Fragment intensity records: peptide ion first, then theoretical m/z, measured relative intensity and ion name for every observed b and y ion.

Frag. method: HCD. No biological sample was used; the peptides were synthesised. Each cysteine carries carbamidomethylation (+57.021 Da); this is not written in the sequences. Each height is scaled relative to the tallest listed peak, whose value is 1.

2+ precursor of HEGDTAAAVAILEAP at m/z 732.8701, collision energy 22
mz: 639.820, int: 1.000 <b13++>
mz: 575.299, int: 0.810 <b12++>
mz: 518.757, int: 0.652 <b11++>
mz: 675.338, int: 0.391 <b14++>
mz: 462.215, int: 0.339 <b10++>
mz: 1036.506, int: 0.239 <b11>
mz: 187.108, int: 0.233 <y2>
mz: 116.071, int: 0.156 <y1>
mz: 852.385, int: 0.146 <b9>
mz: 923.422, int: 0.144 <b10>
mz: 1278.632, int: 0.120 <b13>
mz: 1149.590, int: 0.103 <b12>
mz: 1349.670, int: 0.092 <b14>
mz: 426.696, int: 0.055 <b9++>
mz: 753.316, int: 0.052 <b8>
mz: 429.234, int: 0.042 <y4>
mz: 316.150, int: 0.032 <y3>

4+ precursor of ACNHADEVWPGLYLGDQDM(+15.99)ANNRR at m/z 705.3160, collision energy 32
mz: 868.413, int: 1.000 <y15++>
mz: 897.352, int: 0.836 <b8>
mz: 819.886, int: 0.495 <y14++>
mz: 734.833, int: 0.413 <y12++>
mz: 798.284, int: 0.411 <b7>
mz: 579.278, int: 0.383 <y15+++>
mz: 653.302, int: 0.272 <y11++>
mz: 596.760, int: 0.251 <y10++>
mz: 1083.431, int: 0.225 <b9>
mz: 791.376, int: 0.187 <y13++>
mz: 510.736, int: 0.156 <y8++>
mz: 175.119, int: 0.115 <y1>
mz: 389.193, int: 0.114 <y6++>
mz: 669.241, int: 0.095 <b6>
mz: 777.378, int: 0.085 <y6>
mz: 554.214, int: 0.081 <b5>
mz: 542.219, int: 0.080 <b9++>
mz: 961.452, int: 0.064 <y16++>
mz: 483.177, int: 0.053 <b4>
mz: 590.746, int: 0.041 <b10++>
mz: 399.645, int: 0.041 <b7++>
mz: 779.362, int: 0.037 <y20+++>
mz: 232.075, int: 0.033 <b2>
mz: 187.107, int: 0.030 <y4+++>
mz: 568.249, int: 0.029 <y9++>
mz: 298.140, int: 0.024 <y7+++>

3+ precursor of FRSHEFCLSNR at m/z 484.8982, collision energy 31
mz: 649.309, int: 1.000 <y5>
mz: 489.278, int: 0.848 <y4>
mz: 528.268, int: 0.840 <b4>
mz: 329.159, int: 0.797 <b5++>
mz: 376.194, int: 0.722 <y3>
mz: 657.310, int: 0.524 <b5>
mz: 796.377, int: 0.496 <y6>
mz: 264.638, int: 0.361 <b4++>
mz: 402.693, int: 0.297 <b6++>
mz: 482.708, int: 0.210 <b7++>
mz: 804.379, int: 0.161 <b6>
mz: 175.119, int: 0.145 <y1>
mz: 925.420, int: 0.109 <y7>
mz: 325.158, int: 0.069 <y5++>
mz: 289.162, int: 0.064 <y2>
mz: 391.209, int: 0.048 <b3>
mz: 304.177, int: 0.040 <b2>
mz: 964.409, int: 0.040 <b7>
mz: 539.250, int: 0.027 <b8++>
mz: 398.692, int: 0.026 <y6++>
mz: 653.309, int: 0.021 <y10++>
mz: 582.766, int: 0.018 <b9++>
mz: 575.259, int: 0.016 <y9++>
mz: 531.743, int: 0.015 <y8++>
mz: 245.143, int: 0.014 <y4++>

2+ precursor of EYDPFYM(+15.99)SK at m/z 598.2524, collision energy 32
mz: 788.365, int: 1.000 <y6>
mz: 394.686, int: 0.833 <y6++>
mz: 544.244, int: 0.573 <y4>
mz: 691.312, int: 0.432 <y5>
mz: 381.180, int: 0.275 <y3>
mz: 903.392, int: 0.238 <y7>
mz: 234.145, int: 0.144 <y2>
mz: 147.113, int: 0.120 <y1>
mz: 452.199, int: 0.048 <y7++>
mz: 346.160, int: 0.022 <y5++>
mz: 293.113, int: 0.022 <b2>
mz: 408.140, int: 0.022 <b3>

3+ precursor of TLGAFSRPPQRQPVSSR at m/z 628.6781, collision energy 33
mz: 576.318, int: 1.000 <y10++>
mz: 835.448, int: 0.895 <y15++>
mz: 175.119, int: 0.529 <y1>
mz: 215.139, int: 0.498 <b2>
mz: 606.336, int: 0.339 <b11++>
mz: 545.304, int: 0.277 <y5>
mz: 272.160, int: 0.254 <b3>
mz: 771.418, int: 0.213 <y13++>
mz: 673.363, int: 0.208 <y6>
mz: 733.399, int: 0.147 <b7>
mz: 855.458, int: 0.145 <b16++>
mz: 811.942, int: 0.104 <b15++>
mz: 670.365, int: 0.095 <b12++>
mz: 697.884, int: 0.094 <y12++>
mz: 343.198, int: 0.094 <b4>
mz: 349.183, int: 0.066 <y3>

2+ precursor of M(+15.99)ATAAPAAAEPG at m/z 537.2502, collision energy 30
mz: 173.092, int: 1.000 <y2>
mz: 462.202, int: 0.111 <b5>
mz: 701.329, int: 0.091 <b8>
mz: 630.292, int: 0.064 <b7>
mz: 901.408, int: 0.053 <b10>
mz: 772.366, int: 0.052 <b9>
mz: 391.165, int: 0.033 <b4>
mz: 219.080, int: 0.028 <b2>
mz: 320.127, int: 0.014 <b3>
mz: 559.254, int: 0.012 <b6>

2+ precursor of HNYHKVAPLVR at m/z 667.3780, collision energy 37
mz: 252.109, int: 1.000 <b2>
mz: 782.525, int: 0.971 <y7>
mz: 654.430, int: 0.927 <y6>
mz: 919.584, int: 0.838 <y8>
mz: 175.119, int: 0.714 <y1>
mz: 1082.647, int: 0.593 <y9>
mz: 555.361, int: 0.545 <y5>
mz: 484.324, int: 0.332 <y4>
mz: 415.172, int: 0.306 <b3>
mz: 598.849, int: 0.235 <y10++>
mz: 460.295, int: 0.184 <y8++>
mz: 1196.690, int: 0.167 <y10>
mz: 552.231, int: 0.123 <b4>

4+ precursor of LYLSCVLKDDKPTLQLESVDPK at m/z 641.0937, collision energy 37
mz: 244.166, int: 1.000 <y2>
mz: 277.155, int: 0.164 <b2>
mz: 147.113, int: 0.124 <y1>
mz: 787.420, int: 0.046 <y7>
mz: 545.293, int: 0.045 <y5>
mz: 674.336, int: 0.039 <y6>
mz: 1226.663, int: 0.035 <y11>
mz: 915.478, int: 0.026 <y8>
mz: 359.193, int: 0.025 <y3>
mz: 856.957, int: 0.018 <y15++>
mz: 1028.562, int: 0.018 <y9>
mz: 736.370, int: 0.015 <b6>
mz: 1129.610, int: 0.013 <y10>
mz: 1584.812, int: 0.009 <y14>
mz: 613.835, int: 0.009 <y11++>
mz: 1086.564, int: 0.008 <y19++>
mz: 390.239, int: 0.007 <b3>
mz: 762.407, int: 0.007 <y20+++>
mz: 1354.758, int: 0.007 <y12>
mz: 458.261, int: 0.006 <y4>
mz: 637.301, int: 0.005 <b5>